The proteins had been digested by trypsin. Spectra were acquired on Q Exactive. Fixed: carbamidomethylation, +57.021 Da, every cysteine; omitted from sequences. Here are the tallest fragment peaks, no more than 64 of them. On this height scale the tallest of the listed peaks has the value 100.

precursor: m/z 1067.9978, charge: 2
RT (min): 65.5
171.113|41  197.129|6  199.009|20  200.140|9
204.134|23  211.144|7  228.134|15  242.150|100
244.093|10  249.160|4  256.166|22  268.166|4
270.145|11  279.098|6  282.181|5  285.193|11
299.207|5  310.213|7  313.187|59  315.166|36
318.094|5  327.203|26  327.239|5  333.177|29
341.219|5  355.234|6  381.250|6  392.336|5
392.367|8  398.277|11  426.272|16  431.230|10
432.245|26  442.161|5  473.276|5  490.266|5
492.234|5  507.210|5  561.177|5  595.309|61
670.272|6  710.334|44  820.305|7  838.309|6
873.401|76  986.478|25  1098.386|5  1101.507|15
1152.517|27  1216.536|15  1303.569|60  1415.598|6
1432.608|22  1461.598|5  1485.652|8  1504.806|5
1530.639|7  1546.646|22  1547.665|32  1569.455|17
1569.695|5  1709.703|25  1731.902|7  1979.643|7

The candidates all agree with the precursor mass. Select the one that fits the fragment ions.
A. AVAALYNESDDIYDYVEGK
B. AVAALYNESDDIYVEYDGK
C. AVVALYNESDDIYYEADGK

Best fit: A
How many b and y ions does each candidate match? 17 for A, 14 for B and 3 for C.

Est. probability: 99%
Matched peaks: 242.150 b3, 873.401 y7, 595.309 y5, 1303.569 y11, 313.187 b4, 710.334 y6, 171.113 b2, 315.166 y3-18, 333.177 y3, 432.245 y4, 986.478 y8, 1709.703 y14, 204.134 y2, 1546.646 y13, 1432.608 y12, 256.166 internal-AAL, 426.272 b5, 1101.507 y9, 1216.536 y10, 398.277 a5, 285.193 a4, 244.093 internal-NE, 355.234 internal-VAAL, 279.098 internal-YD, 507.210 internal-DDIY, 318.094 internal-SDD, 442.161 internal-YDY